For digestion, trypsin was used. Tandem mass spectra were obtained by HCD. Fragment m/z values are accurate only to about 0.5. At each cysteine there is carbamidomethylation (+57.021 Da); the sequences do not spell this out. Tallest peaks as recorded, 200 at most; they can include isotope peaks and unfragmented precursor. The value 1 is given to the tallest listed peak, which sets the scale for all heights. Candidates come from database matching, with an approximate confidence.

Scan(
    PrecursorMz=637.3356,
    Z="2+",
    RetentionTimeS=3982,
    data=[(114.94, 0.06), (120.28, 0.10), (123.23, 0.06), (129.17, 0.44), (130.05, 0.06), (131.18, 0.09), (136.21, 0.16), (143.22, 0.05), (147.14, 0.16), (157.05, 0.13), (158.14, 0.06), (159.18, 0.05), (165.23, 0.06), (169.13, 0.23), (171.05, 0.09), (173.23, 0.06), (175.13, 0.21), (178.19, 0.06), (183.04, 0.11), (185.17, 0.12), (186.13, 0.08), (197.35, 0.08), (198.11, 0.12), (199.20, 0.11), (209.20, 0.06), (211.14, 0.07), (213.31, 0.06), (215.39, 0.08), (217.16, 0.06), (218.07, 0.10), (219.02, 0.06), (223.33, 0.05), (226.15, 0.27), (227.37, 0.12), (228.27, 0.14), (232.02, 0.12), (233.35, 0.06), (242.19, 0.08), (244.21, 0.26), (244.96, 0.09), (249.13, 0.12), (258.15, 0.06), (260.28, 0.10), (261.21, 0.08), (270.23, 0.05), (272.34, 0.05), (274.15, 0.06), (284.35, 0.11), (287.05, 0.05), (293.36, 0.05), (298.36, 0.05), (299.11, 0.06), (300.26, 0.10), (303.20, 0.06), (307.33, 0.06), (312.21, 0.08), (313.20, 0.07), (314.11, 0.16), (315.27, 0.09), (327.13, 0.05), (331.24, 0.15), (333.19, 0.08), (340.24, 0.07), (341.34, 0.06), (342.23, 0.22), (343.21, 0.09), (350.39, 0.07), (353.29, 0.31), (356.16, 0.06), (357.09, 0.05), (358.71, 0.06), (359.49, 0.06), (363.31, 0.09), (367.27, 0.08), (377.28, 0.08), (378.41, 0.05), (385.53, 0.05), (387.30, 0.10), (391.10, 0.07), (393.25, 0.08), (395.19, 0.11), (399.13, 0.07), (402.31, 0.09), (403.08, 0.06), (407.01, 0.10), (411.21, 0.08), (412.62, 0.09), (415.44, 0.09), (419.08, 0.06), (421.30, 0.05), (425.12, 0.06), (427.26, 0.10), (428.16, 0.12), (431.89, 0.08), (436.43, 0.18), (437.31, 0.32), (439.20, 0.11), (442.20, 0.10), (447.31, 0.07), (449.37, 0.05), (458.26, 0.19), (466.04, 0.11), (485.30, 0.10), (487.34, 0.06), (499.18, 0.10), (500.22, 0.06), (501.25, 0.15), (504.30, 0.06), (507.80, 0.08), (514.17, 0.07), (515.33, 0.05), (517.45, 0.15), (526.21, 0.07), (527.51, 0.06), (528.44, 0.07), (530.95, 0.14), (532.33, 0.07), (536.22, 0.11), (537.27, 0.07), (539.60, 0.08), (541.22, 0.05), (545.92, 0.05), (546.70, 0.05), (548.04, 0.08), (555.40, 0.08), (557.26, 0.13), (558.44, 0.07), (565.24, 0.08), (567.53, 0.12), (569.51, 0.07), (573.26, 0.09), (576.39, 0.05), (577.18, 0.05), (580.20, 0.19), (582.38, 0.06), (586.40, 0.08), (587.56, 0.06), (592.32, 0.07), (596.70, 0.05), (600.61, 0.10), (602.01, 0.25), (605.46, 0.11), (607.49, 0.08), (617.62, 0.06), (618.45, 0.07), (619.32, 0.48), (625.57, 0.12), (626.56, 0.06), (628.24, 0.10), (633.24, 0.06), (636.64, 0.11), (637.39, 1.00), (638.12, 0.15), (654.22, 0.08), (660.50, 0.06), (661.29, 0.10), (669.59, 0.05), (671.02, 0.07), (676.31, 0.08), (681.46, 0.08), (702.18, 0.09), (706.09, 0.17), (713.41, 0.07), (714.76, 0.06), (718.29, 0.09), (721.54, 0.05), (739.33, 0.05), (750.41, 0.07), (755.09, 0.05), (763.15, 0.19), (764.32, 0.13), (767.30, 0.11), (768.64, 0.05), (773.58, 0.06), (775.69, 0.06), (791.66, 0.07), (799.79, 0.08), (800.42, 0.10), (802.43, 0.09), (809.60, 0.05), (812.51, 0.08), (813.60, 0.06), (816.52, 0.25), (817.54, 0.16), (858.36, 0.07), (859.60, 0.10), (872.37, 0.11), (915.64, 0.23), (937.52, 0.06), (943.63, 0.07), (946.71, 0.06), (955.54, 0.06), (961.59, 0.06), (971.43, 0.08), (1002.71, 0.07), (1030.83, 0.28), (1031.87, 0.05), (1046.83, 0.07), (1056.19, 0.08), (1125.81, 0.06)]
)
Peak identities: 129.17 (y1-H2O) | 147.14 (y1) | 226.15 (b2-H2O) | 244.21 (b2) | 260.28 (y2) | 331.24 (a3 or y3) | 342.23 (b3-NH3) | 402.31 (y4) | 458.26 (b4) | 573.26 (b5) | 580.20 (y11^2) | 586.40 (y6) | 816.52 (y8) | 817.54 (y8 iso1) | 915.64 (y9)
Top candidate: DKDVDDALAALK
How sure: confident, 99%
Modified residues: none; Error: +0.4 ppm; Bond coverage: 9 of 11; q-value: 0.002; Species: Deinococcus radiodurans; Observed mass: 1272.657 Da